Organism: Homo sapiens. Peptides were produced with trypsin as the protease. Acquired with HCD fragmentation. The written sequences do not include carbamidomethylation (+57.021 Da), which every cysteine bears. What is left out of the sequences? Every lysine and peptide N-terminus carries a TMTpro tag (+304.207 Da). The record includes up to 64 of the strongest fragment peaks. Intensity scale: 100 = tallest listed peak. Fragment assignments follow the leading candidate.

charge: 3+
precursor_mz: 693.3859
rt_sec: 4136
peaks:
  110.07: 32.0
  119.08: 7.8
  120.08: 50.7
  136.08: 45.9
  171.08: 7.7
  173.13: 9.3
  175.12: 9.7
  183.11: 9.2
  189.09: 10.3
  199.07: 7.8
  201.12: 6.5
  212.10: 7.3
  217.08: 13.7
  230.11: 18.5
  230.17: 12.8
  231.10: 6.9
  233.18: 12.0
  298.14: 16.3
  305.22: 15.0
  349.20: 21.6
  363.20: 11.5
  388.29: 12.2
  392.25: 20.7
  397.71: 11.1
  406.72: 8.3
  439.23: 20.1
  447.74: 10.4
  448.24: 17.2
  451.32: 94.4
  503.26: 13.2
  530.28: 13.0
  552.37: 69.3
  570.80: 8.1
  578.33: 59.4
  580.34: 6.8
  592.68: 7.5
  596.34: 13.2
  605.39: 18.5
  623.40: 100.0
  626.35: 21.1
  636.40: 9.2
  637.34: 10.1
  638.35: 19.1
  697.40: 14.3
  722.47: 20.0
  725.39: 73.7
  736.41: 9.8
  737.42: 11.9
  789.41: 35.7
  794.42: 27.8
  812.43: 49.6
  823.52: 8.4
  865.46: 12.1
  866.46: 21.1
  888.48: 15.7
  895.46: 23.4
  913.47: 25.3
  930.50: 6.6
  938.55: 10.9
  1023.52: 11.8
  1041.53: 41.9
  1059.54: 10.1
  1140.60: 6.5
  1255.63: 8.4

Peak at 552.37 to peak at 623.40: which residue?
For a gap of 71.03, the match is alanine (A), with residue mass 71.04.

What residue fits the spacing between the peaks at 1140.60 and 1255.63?
The step is 115.03; aspartate (D) has residue mass 115.03 and matches it.

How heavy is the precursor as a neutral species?
In daltons, 2077.136, from (m/z − 1.00728) × 3.

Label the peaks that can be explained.
| m/z | ion |
|---|---|
| 451.32 | y1 |
| 552.37 | y2 |
| 623.40 | y3 |
| 722.47 | y4 |
| 823.52 | y5 |
| 938.55 | y6 |
| 392.25 | b1 |
| 578.33 | b2 |
| 725.39 | b3 |
| 812.43 | b4 |
| 913.47 | b5 |
| 1041.53 | b6 |
| 1140.60 | b7 |
| 1255.63 | b8 |
| 605.39 | y3-H2O |
| 794.42 | b4-H2O |
| 895.46 | b5-H2O |
| 1023.52 | b6-H2O |
| 697.40 | a3 |
| 171.08 | internal ST-H2O |
| 173.13 | internal TV-CO |
| 183.11 | internal TV-H2O |
| 189.09 | internal ST |
| 199.07 | internal DT-H2O |
| 201.12 | internal TV |
| 212.10 | internal TQ-H2O |
| 217.08 | internal DT |
| 230.11 | internal TQ |
| 120.08 | immonium F |
| 305.22 | intact tag |

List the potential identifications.
SWFSTQVDTVATK 99%

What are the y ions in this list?
y1, y2, y3, y4, y5 and y6.